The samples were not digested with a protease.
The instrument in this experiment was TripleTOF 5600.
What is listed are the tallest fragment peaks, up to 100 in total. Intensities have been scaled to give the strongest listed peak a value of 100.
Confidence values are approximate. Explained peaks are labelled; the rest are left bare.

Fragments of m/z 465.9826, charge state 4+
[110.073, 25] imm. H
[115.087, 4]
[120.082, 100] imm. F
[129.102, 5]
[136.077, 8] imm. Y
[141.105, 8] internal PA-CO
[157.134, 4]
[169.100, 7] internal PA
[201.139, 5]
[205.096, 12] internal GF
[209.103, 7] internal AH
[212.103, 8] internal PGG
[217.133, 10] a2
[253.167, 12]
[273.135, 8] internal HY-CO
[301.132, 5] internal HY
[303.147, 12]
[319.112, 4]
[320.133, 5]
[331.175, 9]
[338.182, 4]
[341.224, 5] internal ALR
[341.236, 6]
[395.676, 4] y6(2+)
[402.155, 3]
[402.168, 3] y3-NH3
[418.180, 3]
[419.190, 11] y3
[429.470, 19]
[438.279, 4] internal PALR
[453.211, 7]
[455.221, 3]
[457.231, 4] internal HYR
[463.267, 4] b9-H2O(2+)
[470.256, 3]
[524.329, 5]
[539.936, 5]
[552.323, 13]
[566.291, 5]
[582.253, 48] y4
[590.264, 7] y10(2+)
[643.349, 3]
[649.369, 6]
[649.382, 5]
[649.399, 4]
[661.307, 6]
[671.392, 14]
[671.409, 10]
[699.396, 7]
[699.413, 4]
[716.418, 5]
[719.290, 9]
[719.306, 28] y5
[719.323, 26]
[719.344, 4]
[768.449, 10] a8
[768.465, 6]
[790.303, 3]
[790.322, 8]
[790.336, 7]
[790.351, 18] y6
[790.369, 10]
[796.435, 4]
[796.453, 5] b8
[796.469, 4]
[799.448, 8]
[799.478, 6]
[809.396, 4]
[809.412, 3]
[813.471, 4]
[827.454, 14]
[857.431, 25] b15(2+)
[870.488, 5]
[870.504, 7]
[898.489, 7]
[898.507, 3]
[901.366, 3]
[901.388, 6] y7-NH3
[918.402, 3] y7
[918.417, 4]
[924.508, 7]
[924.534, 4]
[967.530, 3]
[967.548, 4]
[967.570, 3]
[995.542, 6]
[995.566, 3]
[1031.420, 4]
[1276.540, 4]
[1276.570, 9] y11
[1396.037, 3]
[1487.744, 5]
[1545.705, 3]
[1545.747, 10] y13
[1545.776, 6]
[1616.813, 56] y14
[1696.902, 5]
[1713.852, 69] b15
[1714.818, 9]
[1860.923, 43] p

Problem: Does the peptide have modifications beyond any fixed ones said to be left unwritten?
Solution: No.

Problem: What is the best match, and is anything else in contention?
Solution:
- FPALRPGGFQAHYRDE, probability 99%

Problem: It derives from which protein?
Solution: Sequestosome-1 (SQSTM1, Q13501), residues 55 to 70.

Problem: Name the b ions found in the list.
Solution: b8 and b15.